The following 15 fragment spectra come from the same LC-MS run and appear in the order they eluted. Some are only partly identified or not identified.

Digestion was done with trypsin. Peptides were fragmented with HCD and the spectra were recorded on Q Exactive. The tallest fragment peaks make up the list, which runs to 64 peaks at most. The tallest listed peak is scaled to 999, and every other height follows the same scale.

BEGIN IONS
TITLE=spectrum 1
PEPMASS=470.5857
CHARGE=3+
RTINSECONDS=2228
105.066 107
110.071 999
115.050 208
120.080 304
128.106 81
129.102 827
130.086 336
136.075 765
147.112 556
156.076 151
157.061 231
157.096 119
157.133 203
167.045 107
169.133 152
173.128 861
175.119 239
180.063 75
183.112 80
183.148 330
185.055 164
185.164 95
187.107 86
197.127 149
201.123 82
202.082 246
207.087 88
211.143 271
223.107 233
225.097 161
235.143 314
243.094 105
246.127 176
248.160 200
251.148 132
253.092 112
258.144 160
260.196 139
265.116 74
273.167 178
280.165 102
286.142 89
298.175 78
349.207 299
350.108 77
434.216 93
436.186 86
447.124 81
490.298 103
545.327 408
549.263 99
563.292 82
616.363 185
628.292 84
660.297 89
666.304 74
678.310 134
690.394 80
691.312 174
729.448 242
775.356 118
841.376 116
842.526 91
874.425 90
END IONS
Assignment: VSHPIVFGHC[+57.0215]VR picked at isotope +2 (80%) / HIYNYKEITTK (5%)
Peak assignments for the first candidate:
immonium H 110.07
immonium F 120.08
y_1 175.12
y_6 775.36
y_3 434.22
y_7 874.43
y_4²⁺ 286.14
b_2 187.11
y_5 628.29

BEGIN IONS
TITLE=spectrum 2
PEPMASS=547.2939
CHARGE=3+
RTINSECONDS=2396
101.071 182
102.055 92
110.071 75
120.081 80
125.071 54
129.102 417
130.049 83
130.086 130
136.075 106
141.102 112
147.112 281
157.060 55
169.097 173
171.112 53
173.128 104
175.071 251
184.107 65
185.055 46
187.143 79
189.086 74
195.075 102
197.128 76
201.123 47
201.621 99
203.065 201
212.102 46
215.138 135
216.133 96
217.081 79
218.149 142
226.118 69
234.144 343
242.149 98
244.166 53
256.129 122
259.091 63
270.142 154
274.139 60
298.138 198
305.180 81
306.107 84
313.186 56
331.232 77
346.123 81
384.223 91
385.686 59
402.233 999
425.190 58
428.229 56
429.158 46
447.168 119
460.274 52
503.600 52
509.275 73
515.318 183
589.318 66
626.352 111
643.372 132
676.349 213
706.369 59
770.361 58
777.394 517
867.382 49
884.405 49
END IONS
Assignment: NPQTK[+57.0215]EEIQIPASK (60%) / NPQTKEE[+57.0215]IQIPASK (5%)
Peak assignments for the first candidate:
y_4 402.23
y_1-H2O 129.10
y_2 234.14
y_1 147.11
y_5 515.32
immonium Q 101.07
y_6 643.37
y_1-NH3 130.09
internal PAS 256.13
y_6-NH3 626.35
b_2-NH3 195.08
y_4²⁺ 201.62
y_2-H2O 216.13
immonium E 102.06
y_4-H2O 384.22
y_3 305.18
y_13³⁺ 509.28
a_2 184.11
y_12-NH3²⁺ 706.37
internal PQTK[+57.0215]EE 770.36
y_6-H2O²⁺ 313.19
b_7-NH3 867.38
b_7 884.41
b_2 212.10

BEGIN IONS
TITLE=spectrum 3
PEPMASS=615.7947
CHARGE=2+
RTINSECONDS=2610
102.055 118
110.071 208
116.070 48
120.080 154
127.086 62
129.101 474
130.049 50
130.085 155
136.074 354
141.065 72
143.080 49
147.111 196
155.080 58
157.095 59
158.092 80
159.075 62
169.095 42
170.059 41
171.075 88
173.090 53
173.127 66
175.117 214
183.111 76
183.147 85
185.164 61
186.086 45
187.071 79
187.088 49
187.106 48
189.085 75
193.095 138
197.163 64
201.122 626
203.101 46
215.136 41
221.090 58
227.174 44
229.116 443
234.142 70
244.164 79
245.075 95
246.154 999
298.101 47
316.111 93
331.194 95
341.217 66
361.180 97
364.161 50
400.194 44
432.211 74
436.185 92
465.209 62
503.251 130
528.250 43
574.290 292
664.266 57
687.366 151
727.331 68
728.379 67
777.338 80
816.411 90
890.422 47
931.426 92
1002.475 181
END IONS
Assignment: VEADELAAAN[+0.9840]AR (90%)
Intensity explained: 50% | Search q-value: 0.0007 | Order not fixed by the main ion series: V1-E2, A3-D4
Peak assignments:
y_2 246.15
a_2 201.12
b_2 229.12
y_6 574.29
y_1 175.12
y_10 1002.48
y_7 687.37
y_5 503.25
immonium E 102.06
y_3 361.18
internal DE 245.08
internal EAD 316.11
y_8 816.41
y_1-NH3 158.09
internal AD 187.07
y_4 432.21
internal AD-CO 159.08
internal AA 143.08
internal EAD-H2O 298.10
y_8-NH3²⁺ 400.19

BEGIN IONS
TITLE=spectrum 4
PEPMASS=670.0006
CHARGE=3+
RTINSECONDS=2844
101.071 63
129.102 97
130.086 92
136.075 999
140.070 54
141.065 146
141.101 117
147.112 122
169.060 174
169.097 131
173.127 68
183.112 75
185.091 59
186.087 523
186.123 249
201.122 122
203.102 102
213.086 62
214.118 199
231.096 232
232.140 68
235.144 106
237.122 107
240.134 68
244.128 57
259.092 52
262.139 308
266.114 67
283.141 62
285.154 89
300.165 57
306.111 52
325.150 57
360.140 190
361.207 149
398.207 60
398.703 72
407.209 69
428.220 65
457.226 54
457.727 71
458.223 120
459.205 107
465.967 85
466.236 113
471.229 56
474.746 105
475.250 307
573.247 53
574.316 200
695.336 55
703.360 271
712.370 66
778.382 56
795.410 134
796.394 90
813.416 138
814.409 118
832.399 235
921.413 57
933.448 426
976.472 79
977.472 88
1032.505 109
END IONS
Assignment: ANVNK[+57.0215]QTYVTEEVNVDK (70%)
Peak assignments:
immonium Y 136.08
b_2 186.09
y_8 933.45
y_2 262.14
y_4 475.25
y_6 703.36
internal NV-CO 186.12
y_7 832.40
internal TE 231.10
y_5 574.32
internal NV 214.12
internal TEE 360.14
b_2-NH3 169.06
y_3 361.21
b_7 813.42
b_7-H2O 795.41
y_1 147.11
internal VT 201.12
y_4-NH3 458.22
internal VTEE 459.21
internal TE-CO 203.10
y_1-H2O 129.10
y_1-NH3 130.09
b_7-NH3 796.39
b_3 285.15
b_8 iso1 977.47
b_8 976.47
internal VT-H2O 183.11
b_7-NH3²⁺ 398.70
b_7²⁺ 407.21
internal VT-CO 173.13
b_6 712.37
immonium Q 101.07
internal TE-H2O 213.09
b_7-H2O²⁺ 398.21
y_2-H2O 244.13
internal NK[+57.0215] 300.17
internal EE 259.09

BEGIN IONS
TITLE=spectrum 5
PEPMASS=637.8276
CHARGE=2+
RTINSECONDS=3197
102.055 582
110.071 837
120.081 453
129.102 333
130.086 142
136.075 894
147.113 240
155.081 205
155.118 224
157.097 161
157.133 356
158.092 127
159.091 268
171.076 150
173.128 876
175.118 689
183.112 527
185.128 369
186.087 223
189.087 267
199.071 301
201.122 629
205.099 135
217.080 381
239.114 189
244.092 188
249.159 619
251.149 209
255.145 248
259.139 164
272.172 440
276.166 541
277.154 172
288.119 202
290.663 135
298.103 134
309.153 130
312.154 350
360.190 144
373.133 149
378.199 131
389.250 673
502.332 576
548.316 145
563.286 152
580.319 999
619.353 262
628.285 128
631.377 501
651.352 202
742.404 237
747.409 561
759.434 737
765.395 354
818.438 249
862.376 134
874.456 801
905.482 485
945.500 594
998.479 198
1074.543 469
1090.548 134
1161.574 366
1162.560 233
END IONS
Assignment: LYTMNAPPNPR picked at isotope +1 (99%)
Intensity explained: 25% | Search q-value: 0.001 | Order not fixed by the main ion series: L1-Y2, P7-N9
Peak assignments:
y_5 580.32
immonium Y 136.08
y_1 175.12
a_2 249.16
y_2 272.17
y_7 765.40
y_2-NH3 255.15
y_6 651.35
b_2 277.15
b_2-H2O 259.14
y_5-NH3 563.29
b_3-H2O 360.19
y_5²⁺ 290.66
b_3 378.20
internal PPN 309.15
y_1-NH3 158.09

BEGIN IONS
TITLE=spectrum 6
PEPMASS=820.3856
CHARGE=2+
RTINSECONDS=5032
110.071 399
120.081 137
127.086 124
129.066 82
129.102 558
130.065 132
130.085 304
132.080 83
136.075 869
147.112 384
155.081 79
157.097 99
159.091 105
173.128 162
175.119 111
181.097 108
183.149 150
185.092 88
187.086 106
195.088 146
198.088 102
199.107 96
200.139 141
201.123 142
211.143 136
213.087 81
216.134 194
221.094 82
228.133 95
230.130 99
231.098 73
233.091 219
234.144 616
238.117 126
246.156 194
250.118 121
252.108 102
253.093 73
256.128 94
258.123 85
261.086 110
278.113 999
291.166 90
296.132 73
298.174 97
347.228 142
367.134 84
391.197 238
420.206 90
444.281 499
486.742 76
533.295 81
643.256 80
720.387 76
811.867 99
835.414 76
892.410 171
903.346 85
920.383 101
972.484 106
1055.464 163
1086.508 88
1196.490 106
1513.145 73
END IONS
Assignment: AWGPTAYC[+57.0215]AQLEGSK picked at isotope +1 (99%)
Intensity explained: 37% | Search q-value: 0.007 | Order not fixed by the main ion series: A1-W2, G3-A6, C8-Q10
Peak assignments:
immonium Y 136.08
y_2 234.14
y_1-H2O 129.10
y_1 147.11
y_1-NH3 130.09
y_2-H2O 216.13
y_8 892.41
y_9 1055.46
internal GPT-H2O 238.12
immonium W 159.09
a_2 230.13
internal GPT 256.13
y_4 420.21
y_3 291.17
b_2 258.12
y_5 533.30

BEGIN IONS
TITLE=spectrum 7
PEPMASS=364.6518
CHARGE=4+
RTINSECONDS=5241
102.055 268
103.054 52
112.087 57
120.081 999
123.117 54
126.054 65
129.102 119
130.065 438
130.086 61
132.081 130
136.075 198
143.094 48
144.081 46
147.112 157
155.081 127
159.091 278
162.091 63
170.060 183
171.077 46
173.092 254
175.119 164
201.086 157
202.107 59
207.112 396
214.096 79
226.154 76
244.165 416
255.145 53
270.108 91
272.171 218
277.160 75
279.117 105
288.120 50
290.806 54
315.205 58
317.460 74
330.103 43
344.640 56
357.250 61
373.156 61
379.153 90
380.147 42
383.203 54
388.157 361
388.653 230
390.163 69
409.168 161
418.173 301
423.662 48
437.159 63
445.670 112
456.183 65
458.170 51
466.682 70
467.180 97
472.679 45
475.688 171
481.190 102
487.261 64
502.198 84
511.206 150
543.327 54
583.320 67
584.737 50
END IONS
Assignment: unassigned

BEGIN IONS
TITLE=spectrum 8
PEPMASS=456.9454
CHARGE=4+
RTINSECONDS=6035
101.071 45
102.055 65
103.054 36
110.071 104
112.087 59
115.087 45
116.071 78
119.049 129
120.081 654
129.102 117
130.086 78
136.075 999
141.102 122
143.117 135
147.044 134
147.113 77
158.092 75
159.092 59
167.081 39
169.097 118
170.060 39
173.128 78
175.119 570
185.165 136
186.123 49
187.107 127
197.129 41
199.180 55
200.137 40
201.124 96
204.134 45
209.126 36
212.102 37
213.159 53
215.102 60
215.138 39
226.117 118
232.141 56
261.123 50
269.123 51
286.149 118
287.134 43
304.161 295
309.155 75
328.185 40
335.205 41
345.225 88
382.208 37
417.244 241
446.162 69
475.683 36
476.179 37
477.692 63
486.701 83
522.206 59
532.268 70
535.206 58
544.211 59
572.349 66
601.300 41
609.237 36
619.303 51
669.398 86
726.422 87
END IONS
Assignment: YPAGTTFDSVESDLER with a calcium ion in place of two protons (+37.947 Da); the site is not settled (90%)
Peak assignments:
immonium Y 136.08
immonium F 120.08
y_1 175.12
y_2 304.16
y_3 417.24
internal SV 187.11
internal PA-CO 141.10
internal PA 169.10
y_2-H2O 286.15
internal PAG 226.12
y_8²⁺ 486.70
y_1-NH3 158.09
y_4 532.27
immonium E 102.06
y_8-H2O²⁺ 477.69
immonium R-NH3 112.09
y_9²⁺ 544.21
y_9-H2O²⁺ 535.21
y_5 619.30
b_2 261.12
y_2-NH3 287.13
y_10-NH3²⁺ 609.24
y_3²⁺ 209.13

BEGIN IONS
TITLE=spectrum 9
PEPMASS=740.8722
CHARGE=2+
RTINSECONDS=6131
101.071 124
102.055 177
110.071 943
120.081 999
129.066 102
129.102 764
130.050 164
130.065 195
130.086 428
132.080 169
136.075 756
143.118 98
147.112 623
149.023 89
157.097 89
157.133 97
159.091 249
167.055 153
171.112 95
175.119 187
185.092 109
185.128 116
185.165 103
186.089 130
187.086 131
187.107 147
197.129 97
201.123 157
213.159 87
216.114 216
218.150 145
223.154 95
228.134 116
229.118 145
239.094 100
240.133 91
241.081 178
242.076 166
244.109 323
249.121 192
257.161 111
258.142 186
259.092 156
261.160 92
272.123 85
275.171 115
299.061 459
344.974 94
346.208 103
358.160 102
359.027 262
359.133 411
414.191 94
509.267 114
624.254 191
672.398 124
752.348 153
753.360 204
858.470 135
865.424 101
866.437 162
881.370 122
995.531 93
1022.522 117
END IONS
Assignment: GWDVGVLGGEYAQK picked at isotope +2 (99%)
Intensity explained: 39% | Order not fixed by the main ion series: G1-W2, V4-V6, G8-E10
Peak assignments:
y_1-H2O 129.10
immonium Y 136.08
y_1 147.11
y_1-NH3 130.09
b_3 359.13
b_2 244.11
immonium W 159.09
a_2 216.11
y_2-NH3 258.14
immonium E 102.06
y_7 752.35
immonium Q 101.07
internal LGG 228.13
y_2 275.17
y_4 509.27
y_2-H2O 257.16
y_3 346.21
y_8 865.42
internal DVG 272.12

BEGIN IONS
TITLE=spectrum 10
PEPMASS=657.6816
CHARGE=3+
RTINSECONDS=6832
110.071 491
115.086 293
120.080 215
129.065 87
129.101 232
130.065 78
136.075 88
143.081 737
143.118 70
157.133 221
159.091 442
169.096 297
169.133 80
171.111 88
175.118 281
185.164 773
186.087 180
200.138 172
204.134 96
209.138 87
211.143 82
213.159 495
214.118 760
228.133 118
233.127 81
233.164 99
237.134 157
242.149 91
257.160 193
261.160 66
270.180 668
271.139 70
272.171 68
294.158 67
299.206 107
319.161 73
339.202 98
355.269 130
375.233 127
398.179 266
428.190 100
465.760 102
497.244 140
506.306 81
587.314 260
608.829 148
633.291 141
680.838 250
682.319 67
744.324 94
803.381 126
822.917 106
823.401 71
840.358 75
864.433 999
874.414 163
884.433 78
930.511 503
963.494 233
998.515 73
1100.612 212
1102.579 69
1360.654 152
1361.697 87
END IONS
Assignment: AAMIHFVNLVASEPDISR picked at isotope +1 (70%)
Peak assignments:
b_2 143.08
immonium H 110.07
a_2 115.09
y_1 175.12
y_5 587.31
immonium F 120.08
y_8 874.41
y_3 375.23
y_7 803.38
b_8 884.43
y_5²⁺ 294.16

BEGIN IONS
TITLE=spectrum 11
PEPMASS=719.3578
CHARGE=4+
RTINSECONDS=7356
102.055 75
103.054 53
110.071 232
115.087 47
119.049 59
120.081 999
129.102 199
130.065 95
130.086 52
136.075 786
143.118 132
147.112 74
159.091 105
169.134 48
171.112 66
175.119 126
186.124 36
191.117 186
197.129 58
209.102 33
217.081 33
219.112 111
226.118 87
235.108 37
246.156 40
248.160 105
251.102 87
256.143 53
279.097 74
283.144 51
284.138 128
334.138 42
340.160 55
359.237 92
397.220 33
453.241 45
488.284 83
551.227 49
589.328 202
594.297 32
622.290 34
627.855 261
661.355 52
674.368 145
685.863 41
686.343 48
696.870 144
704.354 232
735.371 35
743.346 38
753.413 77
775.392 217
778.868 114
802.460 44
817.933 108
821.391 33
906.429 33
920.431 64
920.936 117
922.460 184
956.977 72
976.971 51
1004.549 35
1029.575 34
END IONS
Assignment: AFM[+15.9949]N[+0.9840]AGKPVAAIC[+57.0215]HAPWIFADTEIAR (40%)
Peak assignments:
immonium F 120.08
immonium H 110.07
y_6 704.35
y_7 775.39
y_5 589.33
a_2 191.12
y_8 922.46
internal VA-CO 143.12
internal PW 284.14
y_1 175.12
b_17²⁺ iso1 920.94
b_15²⁺ 778.87
b_2 219.11
immonium W 159.09
y_3 359.24
y_4 488.28
immonium E 102.06
internal VA 171.11
b_17²⁺ 920.43
internal PV 197.13
internal PW-CO 256.14
b_18²⁺ 976.97
internal PV-CO 169.13
y_6-H2O 686.34
internal FAD 334.14
y_2 246.16
b_14²⁺ 743.35
internal GK 186.12
internal HA 209.10
internal PWI 397.22
internal DT 217.08

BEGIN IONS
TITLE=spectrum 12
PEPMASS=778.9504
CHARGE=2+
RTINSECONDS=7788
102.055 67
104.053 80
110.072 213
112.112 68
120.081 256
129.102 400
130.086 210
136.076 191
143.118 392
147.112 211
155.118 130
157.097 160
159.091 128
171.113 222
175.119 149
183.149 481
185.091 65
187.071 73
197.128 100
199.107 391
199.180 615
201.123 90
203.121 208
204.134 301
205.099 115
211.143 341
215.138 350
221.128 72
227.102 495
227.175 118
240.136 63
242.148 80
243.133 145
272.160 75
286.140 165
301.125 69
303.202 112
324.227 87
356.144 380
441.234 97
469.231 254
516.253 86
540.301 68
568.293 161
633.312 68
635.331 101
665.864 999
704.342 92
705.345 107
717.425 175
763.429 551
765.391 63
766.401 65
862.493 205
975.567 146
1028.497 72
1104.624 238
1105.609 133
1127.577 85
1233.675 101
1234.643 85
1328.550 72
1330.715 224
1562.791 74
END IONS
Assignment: LIPEELVPVEIVGK plus a sodium ion in place of a proton (+21.982 Da), site not determined (90%)
Peak assignments:
y_12²⁺ 665.86
a_2 199.18
y_7 763.43
y_1-H2O 129.10
internal PEE 356.14
y_2 204.13
internal IPEE 469.23
y_10 1104.62
y_12 1330.72
y_1 147.11
y_1-NH3 130.09
y_8 862.49
internal PEELV 568.29
b_2 227.18
y_3 303.20
y_11 1233.68
b_3 324.23
immonium E 102.06

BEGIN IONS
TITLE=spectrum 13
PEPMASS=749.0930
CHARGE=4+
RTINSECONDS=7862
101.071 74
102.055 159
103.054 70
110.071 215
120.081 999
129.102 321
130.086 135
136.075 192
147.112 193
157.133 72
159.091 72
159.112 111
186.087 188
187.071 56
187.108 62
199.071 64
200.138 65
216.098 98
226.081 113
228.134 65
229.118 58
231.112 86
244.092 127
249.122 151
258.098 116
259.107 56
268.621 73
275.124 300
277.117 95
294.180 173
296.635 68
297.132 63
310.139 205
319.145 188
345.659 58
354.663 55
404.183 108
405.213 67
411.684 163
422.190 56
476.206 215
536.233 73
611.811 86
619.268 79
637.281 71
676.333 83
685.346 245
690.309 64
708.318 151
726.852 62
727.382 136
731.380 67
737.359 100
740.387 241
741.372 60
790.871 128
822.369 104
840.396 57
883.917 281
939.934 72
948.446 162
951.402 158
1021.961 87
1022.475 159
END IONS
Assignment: HHFNTANDFESVENDLRNDWEQFK picked at isotope +1 (80%) / HHFNTANDFESVENDLRN[+0.9840]DWEQFK (5%) / HHFNTANDFESVEN[+0.9840]DLRNDWEQFK (5%)
Peak assignments for the first candidate:
immonium F 120.08
y_1-H2O 129.10
b_2 275.12
immonium H 110.07
b_5-H2O²⁺ 310.14
y_1 147.11
b_5²⁺ 319.15
internal AN 186.09
y_2 294.18
b_7²⁺ 411.68
immonium E 102.06
b_6 708.32
internal FE-CO 249.12
y_1-NH3 130.09
internal EN 244.09
internal EN-H2O 226.08
internal SV-CO 159.11
b_3-H2O 404.18
b_7 822.37
y_5 737.36
internal NT 216.10
internal FE 277.12
b_5-H2O 619.27
immonium Q 101.07
b_4 536.23
b_4²⁺ 268.62
immonium W 159.09
b_5 637.28
y_3-NH3 405.21
b_6-H2O 690.31
internal SV 187.11
internal VE 229.12
b_6-H2O²⁺ 345.66
internal FE-H2O 259.11
b_3 422.19
b_6²⁺ 354.66

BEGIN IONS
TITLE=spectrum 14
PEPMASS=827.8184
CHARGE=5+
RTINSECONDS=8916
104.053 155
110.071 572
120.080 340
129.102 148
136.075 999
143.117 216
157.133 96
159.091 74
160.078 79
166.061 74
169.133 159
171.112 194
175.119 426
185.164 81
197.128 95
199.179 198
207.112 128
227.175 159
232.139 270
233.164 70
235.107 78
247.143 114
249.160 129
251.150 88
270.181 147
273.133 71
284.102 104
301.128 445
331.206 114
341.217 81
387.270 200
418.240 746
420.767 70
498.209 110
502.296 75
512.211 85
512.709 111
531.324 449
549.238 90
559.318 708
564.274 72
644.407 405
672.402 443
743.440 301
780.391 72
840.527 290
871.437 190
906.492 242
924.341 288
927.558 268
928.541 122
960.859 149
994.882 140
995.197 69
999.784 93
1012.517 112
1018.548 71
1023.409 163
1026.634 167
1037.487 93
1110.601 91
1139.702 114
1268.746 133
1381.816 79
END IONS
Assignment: YHN[+0.9840]GYSSNVMTPGGEAHLALAFNPSHLEIVSPVLIGSVR (65%) / YHNGYSSN[+0.9840]VMTPGGEAHLALAFNPSHLEIVSPVLIGSVR (15%)
Peak assignments for the first candidate:
immonium Y 136.08
y_4 418.24
immonium H 110.07
y_5 531.32
b_2 301.13
y_1 175.12
y_6 644.41
immonium F 120.08
y_8 840.53
b_8 924.34
y_9 927.56
internal IG-CO 143.12
internal LI-CO 199.18
internal IG 171.11
y_10 1026.63
b_9 1023.41
internal LI 227.18
internal PV-CO 169.13
immonium M 104.05
y_28³⁺ 960.86
y_12 1268.75
y_11 1139.70
internal PV 197.13
internal PGGEAH 549.24
internal HL 251.15
b_9²⁺ 512.21
internal PSHLE 564.27
a_2 273.13
y_8²⁺ 420.77

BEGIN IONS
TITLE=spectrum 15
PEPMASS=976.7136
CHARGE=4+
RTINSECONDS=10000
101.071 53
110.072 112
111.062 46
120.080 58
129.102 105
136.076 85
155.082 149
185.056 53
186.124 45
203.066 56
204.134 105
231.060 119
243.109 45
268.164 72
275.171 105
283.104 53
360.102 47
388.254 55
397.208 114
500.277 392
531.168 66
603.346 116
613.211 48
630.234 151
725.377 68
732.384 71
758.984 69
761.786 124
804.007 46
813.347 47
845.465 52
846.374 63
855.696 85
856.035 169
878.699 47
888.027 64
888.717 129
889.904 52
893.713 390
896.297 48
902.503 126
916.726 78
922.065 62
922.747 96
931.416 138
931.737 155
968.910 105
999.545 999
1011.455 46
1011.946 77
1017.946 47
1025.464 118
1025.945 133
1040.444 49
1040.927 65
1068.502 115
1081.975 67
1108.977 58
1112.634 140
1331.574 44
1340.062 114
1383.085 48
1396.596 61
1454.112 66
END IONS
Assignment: DDEGNVIDQSPEGQPLAYLHGYQNIIPGLESQLAGK with a calcium ion in place of two protons (+37.947 Da) (unlocalised) (40%)
Peak assignments:
y_10 999.55
y_10²⁺ 500.28
b_6 630.23
internal PG 155.08
y_11 1112.63
y_9 902.50
b_2 231.06
y_6 603.35
internal PGLE 397.21
b_24²⁺ 1340.06
immonium H 110.07
y_2 204.13
y_3 275.17
y_1-H2O 129.10
immonium Y 136.08
internal IPG 268.16
y_7 732.38
b_5 531.17
b_25²⁺ 1396.60
b_20²⁺ 1108.98
a_2 203.07
y_4 388.25
immonium Q 101.07
y_8 845.47
b_6-NH3 613.21
b_8 896.30
b_3 360.10
y_2-H2O 186.12
internal QN 243.11